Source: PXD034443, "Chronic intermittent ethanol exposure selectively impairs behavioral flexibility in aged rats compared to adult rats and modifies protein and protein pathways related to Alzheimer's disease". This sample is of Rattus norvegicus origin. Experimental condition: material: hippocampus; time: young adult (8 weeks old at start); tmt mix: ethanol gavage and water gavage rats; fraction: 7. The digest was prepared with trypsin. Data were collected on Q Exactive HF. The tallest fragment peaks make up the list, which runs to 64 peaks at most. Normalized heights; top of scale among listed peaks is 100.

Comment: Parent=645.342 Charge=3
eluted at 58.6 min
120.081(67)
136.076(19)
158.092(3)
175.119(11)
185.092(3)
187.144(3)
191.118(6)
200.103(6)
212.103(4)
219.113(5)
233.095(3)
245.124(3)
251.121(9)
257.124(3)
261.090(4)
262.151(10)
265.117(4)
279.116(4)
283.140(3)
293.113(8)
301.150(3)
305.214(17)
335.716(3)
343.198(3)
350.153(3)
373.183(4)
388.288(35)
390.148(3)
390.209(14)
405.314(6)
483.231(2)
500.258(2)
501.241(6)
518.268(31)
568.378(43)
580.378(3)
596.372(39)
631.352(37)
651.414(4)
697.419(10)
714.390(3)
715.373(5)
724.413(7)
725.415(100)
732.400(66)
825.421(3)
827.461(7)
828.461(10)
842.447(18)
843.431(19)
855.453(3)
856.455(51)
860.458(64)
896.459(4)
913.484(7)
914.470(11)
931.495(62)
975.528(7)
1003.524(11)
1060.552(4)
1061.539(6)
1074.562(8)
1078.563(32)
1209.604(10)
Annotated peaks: 175.119 is y1, 262.151 is y2, 390.209 is y3, 518.268 is y4, 631.352 is y5, 732.400 is y6, 860.458 is y7, 931.495 is y8, 1078.563 is y9, 1209.604 is y10, 596.372 is b2, 725.415 is b3, 856.455 is b4, 1003.524 is b5, 1074.562 is b6, 158.092 is y1-NH3, 245.124 is y2-NH3, 373.183 is y3-NH3, 500.258 is y4-H2O, 501.241 is y4-NH3, 251.121 is y4-NH3 2+, 714.390 is y6-H2O, 715.373 is y6-NH3, 842.447 is y7-H2O, 843.431 is y7-NH3, 913.484 is y8-H2O, 914.470 is y8-NH3, 1060.552 is y9-H2O, 1061.539 is y9-NH3, 405.314 is a1, 568.378 is a2, 697.419 is a3, 828.461 is a4, 975.528 is a5, 191.118 is internal FA-CO, 200.103 is internal AQ, 219.113 is internal FA, 233.095 is internal EM-CO, 257.124 is internal QQ, 261.090 is internal EM, 265.117 is internal YE-CO, 279.116 is internal MF, 283.140 is internal AQT-H2O, 293.113 is internal YE, 301.150 is internal AQT, 343.198 is internal QTL, 350.153 is internal MFA, 120.081 is immonium F, 136.076 is immonium Y, 305.214 is intact tag
Peptide matches:
* K(tmtpro)YEMFAQTLQQSR - 95%
Modifications: a TMTpro tag on K1 | Share of listed intensity explained: 91% | Backbone bonds with an ion: 11 of 12 | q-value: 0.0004 | Protein: Transitional endoplasmic reticulum ATPase (Vcp, P46462) | Precursor neutral mass: 1933.004 Da | Order taken from the database: K1-Y2